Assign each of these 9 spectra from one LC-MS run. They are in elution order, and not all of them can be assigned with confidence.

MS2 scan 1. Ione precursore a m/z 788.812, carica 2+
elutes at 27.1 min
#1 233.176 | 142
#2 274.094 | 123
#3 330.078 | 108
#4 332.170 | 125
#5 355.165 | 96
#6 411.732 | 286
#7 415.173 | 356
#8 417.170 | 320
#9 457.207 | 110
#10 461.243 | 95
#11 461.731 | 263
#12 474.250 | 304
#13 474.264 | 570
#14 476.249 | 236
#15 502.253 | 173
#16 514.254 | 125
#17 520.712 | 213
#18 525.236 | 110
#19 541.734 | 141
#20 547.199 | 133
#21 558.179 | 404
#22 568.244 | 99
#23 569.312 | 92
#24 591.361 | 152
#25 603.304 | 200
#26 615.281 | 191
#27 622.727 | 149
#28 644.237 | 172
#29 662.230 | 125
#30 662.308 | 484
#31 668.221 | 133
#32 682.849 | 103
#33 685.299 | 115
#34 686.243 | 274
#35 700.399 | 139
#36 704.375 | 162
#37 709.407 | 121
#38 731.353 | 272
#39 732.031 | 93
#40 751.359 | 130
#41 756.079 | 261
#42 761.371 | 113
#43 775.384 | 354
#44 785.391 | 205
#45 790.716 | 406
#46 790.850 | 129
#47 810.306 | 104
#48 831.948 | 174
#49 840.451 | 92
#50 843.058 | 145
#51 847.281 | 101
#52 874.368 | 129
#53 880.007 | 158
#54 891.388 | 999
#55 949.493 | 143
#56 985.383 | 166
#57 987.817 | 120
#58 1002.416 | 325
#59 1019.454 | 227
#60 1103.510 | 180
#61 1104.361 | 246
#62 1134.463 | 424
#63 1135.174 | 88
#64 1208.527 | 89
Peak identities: 474.250 y_4 | 603.304 y_5 +E | 731.353 y_6 +Q | 891.388 y_7 +C(cam) | 1019.454 y_8 +Q | 1134.463 y_9 +D | 330.078 b_3 +C(pyrocam)DA | 558.179 b_5 +ID | 686.243 b_6 +Q | 874.368 y_7-NH3 | 1002.416 y_8-NH3 | 615.281 y_10-H2O^2+
Suggested sequence: C(pyrocam)DAIDQC(cam)QEPETK
Confidence in the match: 0.70
Could also be: none found

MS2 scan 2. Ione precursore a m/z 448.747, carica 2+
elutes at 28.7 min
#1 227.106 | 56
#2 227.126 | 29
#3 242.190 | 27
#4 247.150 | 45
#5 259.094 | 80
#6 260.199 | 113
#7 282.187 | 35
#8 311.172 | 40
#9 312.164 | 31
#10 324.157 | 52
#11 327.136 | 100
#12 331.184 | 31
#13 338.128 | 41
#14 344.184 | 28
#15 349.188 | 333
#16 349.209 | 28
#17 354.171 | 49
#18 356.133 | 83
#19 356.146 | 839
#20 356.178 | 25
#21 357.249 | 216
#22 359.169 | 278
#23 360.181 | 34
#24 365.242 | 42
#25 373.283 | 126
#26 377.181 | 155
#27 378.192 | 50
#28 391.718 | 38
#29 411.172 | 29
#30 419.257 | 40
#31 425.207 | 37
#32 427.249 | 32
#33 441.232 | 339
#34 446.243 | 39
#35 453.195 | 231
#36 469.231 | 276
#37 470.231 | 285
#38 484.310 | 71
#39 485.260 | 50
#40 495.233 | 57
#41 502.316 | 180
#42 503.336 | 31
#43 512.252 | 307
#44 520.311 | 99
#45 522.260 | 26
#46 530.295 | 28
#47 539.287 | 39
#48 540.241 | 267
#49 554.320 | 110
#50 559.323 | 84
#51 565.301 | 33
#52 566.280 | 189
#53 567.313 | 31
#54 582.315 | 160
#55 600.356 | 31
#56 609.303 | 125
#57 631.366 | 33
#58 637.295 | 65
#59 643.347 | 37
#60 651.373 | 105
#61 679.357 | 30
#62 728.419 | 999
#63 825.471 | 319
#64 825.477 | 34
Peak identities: 260.199 y_2 +LK | 357.249 y_3 +P | 520.311 y_4 +Y | 377.181 b_3 +(fo)-GKY | 540.241 b_4 +Y | 637.295 b_5 +P | 359.169 b_3-H2O | 349.188 a_3 | 512.252 a_4 | 609.303 a_5
Suggested sequence: (fo)-GKYYPLK
Confidence in the match: 0.80
Could also be: none found

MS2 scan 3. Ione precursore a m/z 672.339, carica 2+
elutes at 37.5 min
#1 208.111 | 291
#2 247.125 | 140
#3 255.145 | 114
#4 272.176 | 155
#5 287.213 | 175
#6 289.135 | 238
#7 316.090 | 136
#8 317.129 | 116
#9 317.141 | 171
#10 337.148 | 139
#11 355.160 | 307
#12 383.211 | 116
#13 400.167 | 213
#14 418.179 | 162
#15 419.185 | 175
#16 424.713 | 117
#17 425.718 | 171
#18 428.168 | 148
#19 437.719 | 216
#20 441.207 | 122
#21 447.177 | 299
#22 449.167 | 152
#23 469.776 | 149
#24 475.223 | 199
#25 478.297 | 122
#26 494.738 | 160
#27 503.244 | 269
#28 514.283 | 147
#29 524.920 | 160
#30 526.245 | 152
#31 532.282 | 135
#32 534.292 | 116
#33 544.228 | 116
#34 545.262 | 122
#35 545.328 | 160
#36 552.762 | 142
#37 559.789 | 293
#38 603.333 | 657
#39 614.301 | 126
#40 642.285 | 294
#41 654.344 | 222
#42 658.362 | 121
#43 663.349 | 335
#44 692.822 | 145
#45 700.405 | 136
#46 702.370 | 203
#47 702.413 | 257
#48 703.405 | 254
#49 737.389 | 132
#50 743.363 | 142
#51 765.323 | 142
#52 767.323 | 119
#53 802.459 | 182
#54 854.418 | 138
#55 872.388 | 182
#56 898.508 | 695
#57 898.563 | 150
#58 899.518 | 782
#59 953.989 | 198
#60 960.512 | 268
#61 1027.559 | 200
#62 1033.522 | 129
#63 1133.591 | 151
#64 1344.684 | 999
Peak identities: 272.176 y_2 +PR | 603.333 y_5 +MTV | 898.508 y_8 +PVV | 1027.559 y_9 +E | 514.283 y_9^2+ | 317.129 b_2 +K(fo)C(cam) | 642.285 b_5 +EPV | 872.388 b_7 +VM | 255.145 y_2-NH3 | 428.168 b_3-H2O | 289.135 a_2 | 418.179 a_3 | 663.349 precursor-H2O^2+ | 899.518 y_8 isotope
Suggested sequence: K(fo)C(cam)EPVVMTVPR
Confidence in the match: 0.75
Could also be: (fo)-KC(cam)EPVVMTVPR (confidence 0.15)

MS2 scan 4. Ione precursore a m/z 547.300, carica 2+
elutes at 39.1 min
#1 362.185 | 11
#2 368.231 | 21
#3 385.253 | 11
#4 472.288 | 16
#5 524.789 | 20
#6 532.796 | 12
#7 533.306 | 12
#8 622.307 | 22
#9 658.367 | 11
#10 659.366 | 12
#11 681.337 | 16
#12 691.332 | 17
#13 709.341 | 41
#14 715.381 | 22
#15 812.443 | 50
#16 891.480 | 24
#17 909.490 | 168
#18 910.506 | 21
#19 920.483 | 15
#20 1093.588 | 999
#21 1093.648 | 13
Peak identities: 385.253 y_3 +PLR | 472.288 y_4 +S | 658.367 y_5 +W | 715.381 y_6 +G | 812.443 y_7 +P | 909.490 y_8 +P | 622.307 b_5 | 709.341 b_6 +S | 368.231 y_3-NH3 | 891.480 y_8-H2O | 362.185 b_3-NH3 | 691.332 b_6-H2O | 1093.588 precursor
Suggested sequence: (fo)-RPPGWSPLR
Confidence in the match: 0.90
Could also be: none found

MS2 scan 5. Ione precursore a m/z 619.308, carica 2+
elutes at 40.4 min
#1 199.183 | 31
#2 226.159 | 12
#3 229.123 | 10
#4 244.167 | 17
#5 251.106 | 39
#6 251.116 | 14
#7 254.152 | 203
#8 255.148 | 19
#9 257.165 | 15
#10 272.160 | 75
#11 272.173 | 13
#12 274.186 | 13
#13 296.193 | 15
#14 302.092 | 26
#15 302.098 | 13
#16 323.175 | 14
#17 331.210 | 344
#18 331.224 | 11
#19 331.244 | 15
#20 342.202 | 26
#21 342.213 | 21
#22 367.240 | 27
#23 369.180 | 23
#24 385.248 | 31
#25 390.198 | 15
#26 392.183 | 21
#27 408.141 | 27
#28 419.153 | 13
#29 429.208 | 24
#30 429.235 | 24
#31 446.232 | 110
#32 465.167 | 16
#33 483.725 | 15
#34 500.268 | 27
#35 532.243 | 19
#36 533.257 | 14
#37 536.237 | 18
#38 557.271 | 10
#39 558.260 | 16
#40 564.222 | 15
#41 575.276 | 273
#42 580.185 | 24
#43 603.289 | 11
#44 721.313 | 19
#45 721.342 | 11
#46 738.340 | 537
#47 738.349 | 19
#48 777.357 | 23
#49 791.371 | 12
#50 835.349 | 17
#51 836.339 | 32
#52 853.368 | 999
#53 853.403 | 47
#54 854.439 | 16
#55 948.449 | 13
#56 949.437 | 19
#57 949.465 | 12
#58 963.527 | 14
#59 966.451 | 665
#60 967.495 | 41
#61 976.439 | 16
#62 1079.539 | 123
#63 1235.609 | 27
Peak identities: 274.186 y_2 +VR | 331.210 y_3 +G | 446.232 y_4 +D | 575.276 y_5 +T(fo) | 738.340 y_6 +Y | 853.368 y_7 +D | 966.451 y_8 +L | 483.725 y_8^2+ | 1079.539 y_9 +I | 272.160 b_3 +ASI | 385.248 b_4 +L | 500.268 b_5 +D | 257.165 y_2-NH3 | 429.208 y_4-NH3 | 557.271 y_5-H2O | 558.260 y_5-NH3 | 721.313 y_6-NH3 | 835.349 y_7-H2O | 836.339 y_7-NH3 | 948.449 y_8-H2O | 949.437 y_8-NH3 | 254.152 b_3-H2O | 367.240 b_4-H2O | 244.167 a_3 | 302.098 T(fo)DG internal | 342.202 ILD internal | 392.183 LDY internal | 408.141 DYT(fo) internal | 429.235 SILD internal
Suggested sequence: ASILDYT(fo)DGVR
Confidence in the match: 0.90
Could also be: none found

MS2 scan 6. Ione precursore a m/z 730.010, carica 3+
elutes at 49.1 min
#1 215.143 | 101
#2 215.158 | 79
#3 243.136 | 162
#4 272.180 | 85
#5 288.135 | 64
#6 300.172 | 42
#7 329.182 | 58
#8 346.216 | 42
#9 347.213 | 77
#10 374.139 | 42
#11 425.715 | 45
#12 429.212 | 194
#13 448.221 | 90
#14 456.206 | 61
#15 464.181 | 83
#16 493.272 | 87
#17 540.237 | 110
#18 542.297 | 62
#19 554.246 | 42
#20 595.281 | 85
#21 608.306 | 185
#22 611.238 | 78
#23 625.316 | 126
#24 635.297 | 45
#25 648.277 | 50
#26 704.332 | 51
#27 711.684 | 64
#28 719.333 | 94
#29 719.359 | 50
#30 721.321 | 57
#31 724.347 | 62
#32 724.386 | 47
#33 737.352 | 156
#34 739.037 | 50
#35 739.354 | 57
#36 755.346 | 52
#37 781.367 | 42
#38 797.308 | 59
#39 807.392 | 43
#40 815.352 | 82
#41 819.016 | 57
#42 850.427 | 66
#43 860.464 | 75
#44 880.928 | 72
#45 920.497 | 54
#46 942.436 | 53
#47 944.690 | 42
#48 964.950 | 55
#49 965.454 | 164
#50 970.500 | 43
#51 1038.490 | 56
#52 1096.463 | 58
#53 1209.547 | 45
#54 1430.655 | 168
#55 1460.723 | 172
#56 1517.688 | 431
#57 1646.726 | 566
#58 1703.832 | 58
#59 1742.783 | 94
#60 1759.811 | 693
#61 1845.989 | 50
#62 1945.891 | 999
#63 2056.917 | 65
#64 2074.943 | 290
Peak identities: 493.272 y_4 | 1517.688 y_13 | 1646.726 y_14 +E | 1759.811 y_15 +L | 1945.891 y_16 +W | 2074.943 y_17 +E | 243.136 b_2 +IE | 429.212 b_3 +W | 542.297 b_4 +L | 448.221 b_7^2+ +EAH(ox) | 1209.547 b_10 +QDA | 719.333 b_12^2+ +DL | 329.182 y_3-NH3 | 815.352 y_14-NH3^2+ | 1742.783 y_15-NH3 | 964.950 y_16-NH3^2+ | 2056.917 y_17-H2O | 215.143 a_2 | 724.347 precursor-NH3^3+ | 300.172 WL internal
Suggested sequence: IEWLEAH(ox)QDADLEEFQAK
Confidence in the match: 0.55
Could also be: none found

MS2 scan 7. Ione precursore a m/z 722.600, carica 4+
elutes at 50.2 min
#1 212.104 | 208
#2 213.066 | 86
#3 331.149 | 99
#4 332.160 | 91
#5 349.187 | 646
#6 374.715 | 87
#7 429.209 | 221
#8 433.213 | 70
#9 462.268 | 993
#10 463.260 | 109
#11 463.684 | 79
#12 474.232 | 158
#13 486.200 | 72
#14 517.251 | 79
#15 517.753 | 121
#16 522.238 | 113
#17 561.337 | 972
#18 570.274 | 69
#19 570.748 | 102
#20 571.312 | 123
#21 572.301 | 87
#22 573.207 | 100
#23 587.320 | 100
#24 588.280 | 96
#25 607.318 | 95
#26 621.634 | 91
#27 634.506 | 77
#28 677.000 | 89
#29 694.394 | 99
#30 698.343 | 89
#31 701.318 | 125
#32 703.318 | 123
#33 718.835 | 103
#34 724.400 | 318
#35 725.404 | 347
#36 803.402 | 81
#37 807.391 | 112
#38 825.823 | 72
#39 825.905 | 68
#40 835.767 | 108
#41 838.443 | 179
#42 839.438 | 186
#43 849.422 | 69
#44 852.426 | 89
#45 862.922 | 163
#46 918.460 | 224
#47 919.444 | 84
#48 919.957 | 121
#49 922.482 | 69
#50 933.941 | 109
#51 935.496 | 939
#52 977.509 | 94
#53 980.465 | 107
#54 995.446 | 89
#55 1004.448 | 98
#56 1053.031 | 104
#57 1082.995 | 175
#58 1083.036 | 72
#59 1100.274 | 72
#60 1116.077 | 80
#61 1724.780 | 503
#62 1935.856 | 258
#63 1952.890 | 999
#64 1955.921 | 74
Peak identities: 349.187 y_3 +SSR | 462.268 y_4 +L | 561.337 y_5 +V | 724.400 y_6 +Y | 838.443 y_7 +N | 935.496 y_8 +P | 1724.780 b_15 | 919.444 b_16^2+ +L | 1952.890 b_17 +D | 332.160 y_3-NH3 | 918.460 y_8-NH3 | 517.251 y_9-NH3^2+ | 1935.856 b_17-NH3 | 212.104 PN internal | 474.232 PNYV internal | 587.320 PNYVL internal
Suggested sequence: HLTDLNW(ox)ENLKGGDDLDPNYVLSSR
Confidence in the match: 0.20
Could also be: H(ox)LTDLNWENLKGGDDLDPNYVLSSR (confidence 0.15)

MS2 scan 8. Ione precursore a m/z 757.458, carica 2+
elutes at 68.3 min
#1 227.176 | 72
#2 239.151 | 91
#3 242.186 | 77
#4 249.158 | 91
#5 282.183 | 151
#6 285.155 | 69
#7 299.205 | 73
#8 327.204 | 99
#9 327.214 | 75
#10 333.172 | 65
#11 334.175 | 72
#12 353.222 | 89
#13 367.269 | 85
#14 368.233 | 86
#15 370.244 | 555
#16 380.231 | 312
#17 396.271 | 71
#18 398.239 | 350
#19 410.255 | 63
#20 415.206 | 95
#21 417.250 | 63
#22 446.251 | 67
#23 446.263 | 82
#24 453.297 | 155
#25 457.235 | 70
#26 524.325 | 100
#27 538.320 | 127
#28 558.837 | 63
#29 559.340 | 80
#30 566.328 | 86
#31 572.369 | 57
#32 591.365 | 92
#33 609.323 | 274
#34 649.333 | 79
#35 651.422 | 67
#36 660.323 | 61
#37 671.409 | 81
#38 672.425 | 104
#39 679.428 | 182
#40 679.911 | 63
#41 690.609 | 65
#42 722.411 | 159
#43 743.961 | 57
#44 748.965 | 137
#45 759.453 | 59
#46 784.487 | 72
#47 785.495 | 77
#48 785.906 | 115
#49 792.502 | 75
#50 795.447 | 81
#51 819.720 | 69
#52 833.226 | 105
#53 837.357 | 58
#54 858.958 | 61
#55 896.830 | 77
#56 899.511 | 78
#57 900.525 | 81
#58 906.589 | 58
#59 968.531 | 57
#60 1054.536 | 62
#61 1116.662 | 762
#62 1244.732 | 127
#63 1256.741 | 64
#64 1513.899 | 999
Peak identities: 333.172 y_3 +DAK | 446.263 y_4 +I | 609.323 y_5 +Y | 722.411 y_6 +L | 1116.662 y_10 | 558.837 y_10^2+ | 1244.732 y_12 +GA | 327.204 b_3 +K(fo)IG | 398.239 b_4 +A | 566.328 b_6 +PA | 792.502 b_8 +LL | 453.297 b_9^2+ +L | 591.365 b_11^2+ +YI | 380.231 b_4-H2O | 242.186 a_2 | 299.205 a_3 | 370.244 a_4 | 1513.899 precursor | 282.183 PAL internal | 671.409 PALLLY internal | 559.340 y_10^2+ isotope
Suggested sequence: K(fo)IGAPALLLYIDAK
Confidence in the match: 0.60
Could also be: (fo)-KIGAPALLLYIDAK (confidence 0.25)

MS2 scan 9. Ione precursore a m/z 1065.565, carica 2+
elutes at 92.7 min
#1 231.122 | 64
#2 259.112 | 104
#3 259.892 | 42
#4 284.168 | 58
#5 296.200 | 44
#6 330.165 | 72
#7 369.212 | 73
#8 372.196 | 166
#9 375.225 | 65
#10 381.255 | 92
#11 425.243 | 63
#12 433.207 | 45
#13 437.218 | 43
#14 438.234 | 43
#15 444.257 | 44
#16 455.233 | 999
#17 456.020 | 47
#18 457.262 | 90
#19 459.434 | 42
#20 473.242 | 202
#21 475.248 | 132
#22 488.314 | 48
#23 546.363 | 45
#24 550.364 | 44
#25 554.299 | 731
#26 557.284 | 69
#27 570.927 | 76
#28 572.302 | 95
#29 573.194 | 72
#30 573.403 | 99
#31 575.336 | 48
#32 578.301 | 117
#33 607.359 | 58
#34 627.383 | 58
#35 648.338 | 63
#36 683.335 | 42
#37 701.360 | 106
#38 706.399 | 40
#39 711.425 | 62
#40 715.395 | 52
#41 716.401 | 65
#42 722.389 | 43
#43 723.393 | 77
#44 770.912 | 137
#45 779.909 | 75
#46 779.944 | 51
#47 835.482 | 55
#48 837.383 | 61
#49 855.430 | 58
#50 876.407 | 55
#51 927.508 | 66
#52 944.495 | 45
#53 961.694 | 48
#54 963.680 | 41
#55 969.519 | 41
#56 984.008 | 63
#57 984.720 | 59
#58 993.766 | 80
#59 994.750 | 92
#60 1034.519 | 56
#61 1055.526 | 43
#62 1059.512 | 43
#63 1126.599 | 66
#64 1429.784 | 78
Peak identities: 375.225 y_3 +LDK | 488.314 y_4 +L | 1429.784 y_12 | 715.395 y_12^2+ | 779.909 y_13^2+ +E | 259.112 b_2 +(fo)-MV | 372.196 b_3 +L | 473.242 b_4 +T | 701.360 b_6 +VE | 855.430 b_8 +PG | 607.359 y_5-H2O | 722.389 y_6-NH3 | 706.399 y_12-H2O^2+ | 770.912 y_13-H2O^2+ | 927.508 y_16-H2O^2+ | 455.233 b_4-H2O | 554.299 b_5-H2O | 683.335 b_6-H2O | 984.008 b_17-NH3^2+ | 330.165 TVE internal | 578.301 PGIYF internal
Suggested sequence: (fo)-MVLTVEPGIYFINHLLDK
Confidence in the match: 0.40
Could also be: none found

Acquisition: Digestion was done with trypsin. Instrument | timsTOF Pro.